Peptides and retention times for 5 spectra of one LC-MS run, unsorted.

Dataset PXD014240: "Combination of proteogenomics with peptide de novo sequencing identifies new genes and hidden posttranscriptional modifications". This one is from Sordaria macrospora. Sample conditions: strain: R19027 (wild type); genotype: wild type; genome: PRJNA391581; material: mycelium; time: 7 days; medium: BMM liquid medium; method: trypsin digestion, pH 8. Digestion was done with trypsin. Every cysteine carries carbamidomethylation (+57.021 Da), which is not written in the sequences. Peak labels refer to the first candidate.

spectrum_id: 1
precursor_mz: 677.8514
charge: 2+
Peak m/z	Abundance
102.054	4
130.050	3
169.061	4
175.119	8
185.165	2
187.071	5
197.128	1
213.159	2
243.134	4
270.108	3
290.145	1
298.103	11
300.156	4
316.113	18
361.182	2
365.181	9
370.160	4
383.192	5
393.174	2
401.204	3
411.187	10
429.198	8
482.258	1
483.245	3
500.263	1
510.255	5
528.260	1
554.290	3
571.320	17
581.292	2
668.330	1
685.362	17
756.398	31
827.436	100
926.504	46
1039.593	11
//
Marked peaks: 175.119 is y1 +R, 290.145 is y2 +D, 361.182 is y3 +A, 571.320 is y5 +PL, 685.362 is y6 +N, 756.398 is y7 +A, 827.436 is y8 +A, 926.504 is y9 +V, 1039.593 is y10 +L, 187.071 is b2 +EG, 316.113 is b3 +E, 429.198 is b4 +L, 528.260 is b5 +V, 554.290 is y5-NH3, 668.330 is y6-NH3, 169.061 is b2-H2O, 298.103 is b3-H2O, 411.187 is b4-H2O, 510.255 is b5-H2O, 581.292 is b6-H2O, 102.054 is a1, 401.204 is a4, 185.165 is internal LV-CO, 213.159 is internal LV, 243.134 is internal EL, 300.156 is internal GEL
ID: EGELVAANPLADR (0.99)
RT: 48.0 min

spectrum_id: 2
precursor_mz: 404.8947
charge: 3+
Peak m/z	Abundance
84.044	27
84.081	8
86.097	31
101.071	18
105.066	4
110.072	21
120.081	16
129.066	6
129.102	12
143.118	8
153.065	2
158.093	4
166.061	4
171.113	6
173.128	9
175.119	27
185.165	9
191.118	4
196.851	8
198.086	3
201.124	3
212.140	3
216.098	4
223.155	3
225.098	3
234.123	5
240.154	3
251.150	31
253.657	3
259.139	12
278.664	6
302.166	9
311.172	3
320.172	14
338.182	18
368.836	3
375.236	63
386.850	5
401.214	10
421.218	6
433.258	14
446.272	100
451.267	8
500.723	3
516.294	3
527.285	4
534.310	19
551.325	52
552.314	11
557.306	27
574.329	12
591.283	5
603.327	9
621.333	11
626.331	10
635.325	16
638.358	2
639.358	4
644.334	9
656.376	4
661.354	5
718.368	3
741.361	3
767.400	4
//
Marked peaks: 175.119 is y1 +R, 375.236 is y3 +VT, 446.272 is y4 +A, 574.329 is y5 +Q, 661.354 is y6 +S, 251.150 is b2 +LH, 338.182 is b3 +S, 451.267 is b4 +I, 552.314 is b5 +T, 320.172 is b6^2 +S, 767.400 is b7 +Q, 158.093 is y1-NH3, 259.139 is y2-NH3, 557.306 is y5-NH3, 278.664 is y5-H2O^2, 644.334 is y6-NH3, 433.258 is b4-H2O, 534.310 is b5-H2O, 621.333 is b6-H2O, 311.172 is b6-H2O^2, 223.155 is a2, 143.118 is internal AV-CO, 171.113 is internal AV, 173.128 is internal SI-CO, 198.086 is internal SQ-H2O, 201.124 is internal SI, 216.098 is internal SQ, 225.098 is internal HS, 84.044 is immonium Q-NH3, 86.097 is immonium L/I, 101.071 is immonium Q, 110.072 is immonium H
ID: LHSITSQAVTR (0.99)
RT: 11.1 min

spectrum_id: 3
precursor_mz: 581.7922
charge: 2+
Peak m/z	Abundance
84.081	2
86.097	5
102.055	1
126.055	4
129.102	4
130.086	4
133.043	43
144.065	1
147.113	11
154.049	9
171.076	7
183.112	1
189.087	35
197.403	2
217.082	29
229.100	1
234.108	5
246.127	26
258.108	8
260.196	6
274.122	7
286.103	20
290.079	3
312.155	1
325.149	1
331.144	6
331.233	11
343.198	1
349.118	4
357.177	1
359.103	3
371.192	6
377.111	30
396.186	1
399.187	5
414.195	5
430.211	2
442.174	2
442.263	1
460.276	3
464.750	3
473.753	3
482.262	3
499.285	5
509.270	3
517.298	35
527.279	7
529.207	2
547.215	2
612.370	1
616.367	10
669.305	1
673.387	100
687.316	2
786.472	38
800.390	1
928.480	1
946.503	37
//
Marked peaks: 147.113 is y1 +K, 260.196 is y2 +I, 331.233 is y3 +A, 460.276 is y4 +E, 517.298 is y5 +G, 616.367 is y6 +V, 673.387 is y7 +G, 786.472 is y8 +L, 946.503 is y9 +C, 473.753 is y9^2, 217.082 is b2 +SE, 377.111 is b3 +C, 547.215 is b5 +LG, 129.102 is y1-H2O, 130.086 is y1-NH3, 442.263 is y4-H2O, 499.285 is y5-H2O, 464.750 is y9-H2O^2, 359.103 is b3-H2O, 529.207 is b5-H2O, 189.087 is a2, 349.118 is a3, 246.127 is internal CL-CO, 258.108 is internal GEA, 274.122 is internal CL, 290.079 is internal EC, 331.144 is internal CLG, 357.177 is internal VGEA, 371.192 is internal GEAI, 430.211 is internal CLGV, 84.081 is immonium K-NH3, 86.097 is immonium L/I, 102.055 is immonium E, 133.043 is immonium C(cam)
ID: SECLGVGEAIK (0.99)
RT: 31.6 min

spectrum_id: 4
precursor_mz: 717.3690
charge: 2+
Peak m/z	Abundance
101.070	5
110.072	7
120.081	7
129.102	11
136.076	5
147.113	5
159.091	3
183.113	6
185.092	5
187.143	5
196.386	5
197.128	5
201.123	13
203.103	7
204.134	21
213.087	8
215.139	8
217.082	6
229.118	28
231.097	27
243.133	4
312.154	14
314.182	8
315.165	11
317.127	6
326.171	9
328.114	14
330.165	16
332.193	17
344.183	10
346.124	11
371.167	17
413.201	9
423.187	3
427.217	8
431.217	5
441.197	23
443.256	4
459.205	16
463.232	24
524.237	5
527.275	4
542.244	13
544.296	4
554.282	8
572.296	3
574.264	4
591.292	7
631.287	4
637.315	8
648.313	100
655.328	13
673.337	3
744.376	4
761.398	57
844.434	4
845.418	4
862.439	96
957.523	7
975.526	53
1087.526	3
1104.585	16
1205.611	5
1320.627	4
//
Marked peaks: 147.113 is y1 +K, 204.134 is y2 +G, 332.193 is y3 +Q, 463.232 is y4 +M, 591.292 is y5 +Q, 648.313 is y6 +G, 761.398 is y7 +I, 862.439 is y8 +T, 975.526 is y9 +L, 1104.585 is y10 +E, 1205.611 is y11 +T, 1320.627 is y12 +D, 229.118 is b2 +LD, 330.165 is b3 +T, 459.205 is b4 +E, 572.296 is b5 +L, 673.337 is b6 +T, 129.102 is y1-H2O, 314.182 is y3-H2O, 315.165 is y3-NH3, 574.264 is y5-NH3, 631.287 is y6-NH3, 744.376 is y7-NH3, 844.434 is y8-H2O, 845.418 is y8-NH3, 957.523 is y9-H2O, 312.154 is b3-H2O, 441.197 is b4-H2O, 554.282 is b5-H2O, 655.328 is b6-H2O, 201.123 is a2, 544.296 is a5, 187.143 is internal LT-CO, 197.128 is internal LT-H2O, 203.103 is internal TE-CO, 213.087 is internal TE-H2O, 215.139 is internal LT, 217.082 is internal DT, 231.097 is internal TE, 243.133 is internal EL, 317.127 is internal GQM, 326.171 is internal TEL-H2O, 328.114 is internal DTE-H2O, 344.183 is internal TEL, 346.124 is internal DTE, 101.070 is immonium Q
ID: LDTELTIGQMQGK (0.99)
RT: 48.2 min

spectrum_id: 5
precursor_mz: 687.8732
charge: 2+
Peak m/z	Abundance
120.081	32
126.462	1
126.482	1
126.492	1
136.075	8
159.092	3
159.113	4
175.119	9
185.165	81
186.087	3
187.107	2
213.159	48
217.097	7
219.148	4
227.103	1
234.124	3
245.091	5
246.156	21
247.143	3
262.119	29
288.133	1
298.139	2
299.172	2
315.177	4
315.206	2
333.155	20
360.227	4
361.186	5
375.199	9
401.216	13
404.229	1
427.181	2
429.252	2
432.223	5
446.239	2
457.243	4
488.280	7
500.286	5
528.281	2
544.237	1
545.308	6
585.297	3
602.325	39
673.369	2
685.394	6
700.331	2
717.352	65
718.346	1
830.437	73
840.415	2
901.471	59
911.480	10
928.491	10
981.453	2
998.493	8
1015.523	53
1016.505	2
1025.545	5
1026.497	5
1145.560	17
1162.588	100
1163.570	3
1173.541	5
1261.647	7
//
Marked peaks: 175.119 is y1 +R, 246.156 is y2 +A, 375.199 is y3 +E, 488.280 is y4 +L, 602.325 is y5 +N, 717.352 is y6 +D, 830.437 is y7 +L, 901.471 is y8 +A, 1015.523 is y9 +N, 1162.588 is y10 +F, 1261.647 is y11 +V, 213.159 is b2 +IV, 360.227 is b3 +F, 545.308 is b5 +NA, 585.297 is y5-NH3, 700.331 is y6-NH3, 998.493 is y9-NH3, 1145.560 is y10-NH3, 457.243 is b4-NH3, 528.281 is b5-NH3, 185.165 is a2, 186.087 is internal NA, 219.148 is internal VF-CO, 234.124 is internal FN-CO, 247.143 is internal VF, 262.119 is internal FN, 299.172 is internal NAL, 333.155 is internal FNA, 361.186 is internal VFN, 432.223 is internal VFNA, 446.239 is internal FNAL, 120.081 is immonium F
ID: IVFNALDNLEAR (0.99)
RT: 63.8 min